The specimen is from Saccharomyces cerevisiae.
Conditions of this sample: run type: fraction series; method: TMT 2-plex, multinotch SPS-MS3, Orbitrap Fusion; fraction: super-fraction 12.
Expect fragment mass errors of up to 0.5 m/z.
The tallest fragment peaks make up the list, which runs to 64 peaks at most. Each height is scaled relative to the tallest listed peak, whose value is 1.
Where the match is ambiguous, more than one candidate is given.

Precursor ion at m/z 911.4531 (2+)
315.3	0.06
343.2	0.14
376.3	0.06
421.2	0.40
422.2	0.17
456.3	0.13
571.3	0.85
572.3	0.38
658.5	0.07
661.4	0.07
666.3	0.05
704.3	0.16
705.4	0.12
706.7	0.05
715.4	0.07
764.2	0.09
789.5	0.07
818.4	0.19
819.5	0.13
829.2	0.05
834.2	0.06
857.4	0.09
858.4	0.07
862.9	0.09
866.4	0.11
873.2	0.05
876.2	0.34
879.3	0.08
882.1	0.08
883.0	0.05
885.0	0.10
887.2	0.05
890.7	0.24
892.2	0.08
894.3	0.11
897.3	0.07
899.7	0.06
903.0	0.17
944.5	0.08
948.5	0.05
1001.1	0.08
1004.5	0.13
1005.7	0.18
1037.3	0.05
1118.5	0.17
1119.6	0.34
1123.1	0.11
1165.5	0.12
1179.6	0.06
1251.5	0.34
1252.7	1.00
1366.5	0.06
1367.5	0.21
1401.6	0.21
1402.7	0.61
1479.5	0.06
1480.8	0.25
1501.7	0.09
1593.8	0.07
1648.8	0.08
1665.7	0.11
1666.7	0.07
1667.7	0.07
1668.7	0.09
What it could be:
1. [TMT6plex]-LLDSGC[Carbamidomethyl]ENPADVFR, probability 99%
Molecular formula: C75[13C]4H125N20[15N]O26S
Error: -0.7 ppm
Matched intensity: 35%
Protein: Signal recognition particle subunit SRP72 (SRP72, P38688)
Protein positions: 32-45
Protein's organism: Saccharomyces cerevisiae
Order not fixed by the main ion series: C6-E7, P9-D11, V12-R14
Annotation: a1 (315.3); b1 (343.2); y3 (421.2); b2 (456.3); b3 (571.3); b3 13C (572.3); b4 (658.5); y6 (704.3); b5 (715.4); y7 (818.4); b6-H2O (857.4); b7 (1004.5); b8 (1118.5); y11 (1251.5); y12 (1366.5); b11 (1401.6); y13 (1479.5)